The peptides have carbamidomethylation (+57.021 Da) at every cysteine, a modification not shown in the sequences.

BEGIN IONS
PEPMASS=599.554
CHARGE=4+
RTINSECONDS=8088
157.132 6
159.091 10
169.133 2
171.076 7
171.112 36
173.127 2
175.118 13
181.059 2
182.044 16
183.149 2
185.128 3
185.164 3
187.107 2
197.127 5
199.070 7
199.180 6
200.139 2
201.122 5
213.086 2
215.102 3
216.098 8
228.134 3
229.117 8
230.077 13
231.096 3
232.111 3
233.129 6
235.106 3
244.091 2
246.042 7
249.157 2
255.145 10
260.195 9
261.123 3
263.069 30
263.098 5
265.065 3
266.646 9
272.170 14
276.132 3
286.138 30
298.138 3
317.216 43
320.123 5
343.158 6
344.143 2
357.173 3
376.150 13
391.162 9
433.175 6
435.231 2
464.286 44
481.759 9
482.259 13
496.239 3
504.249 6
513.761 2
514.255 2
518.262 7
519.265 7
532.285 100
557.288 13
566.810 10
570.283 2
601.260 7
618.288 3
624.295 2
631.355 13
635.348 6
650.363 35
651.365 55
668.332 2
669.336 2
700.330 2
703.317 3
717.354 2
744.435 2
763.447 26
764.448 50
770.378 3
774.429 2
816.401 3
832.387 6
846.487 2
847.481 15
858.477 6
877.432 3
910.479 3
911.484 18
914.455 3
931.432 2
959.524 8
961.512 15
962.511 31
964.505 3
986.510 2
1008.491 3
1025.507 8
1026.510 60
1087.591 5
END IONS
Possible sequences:
1. FDGALNVDISEFQTNLVPYPR (confidence 80%)
2. FDGALNVDVTEFQTNLVPYPR (confidence 5%)
Measured neutral mass: 2394.187 Da
Peak identities under the best match:
y1 175.118
a2 235.106
int. DGA 244.091
y2-NH3 255.145
b2 263.098
y4++ 266.646
y2 272.170
b3 320.123
int. DGAL 357.173
b4 391.162
y3 435.231
b5 504.249
y4 532.285
b6-NH3 601.260
b6 618.288
y5 631.355
b7-NH3 700.330
b7 717.354
y6 744.435
b8 832.387
y7 858.477
y8 959.524
y9 1087.591

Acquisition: For digestion, trypsin was used. Instrument of acquisition: Q Exactive.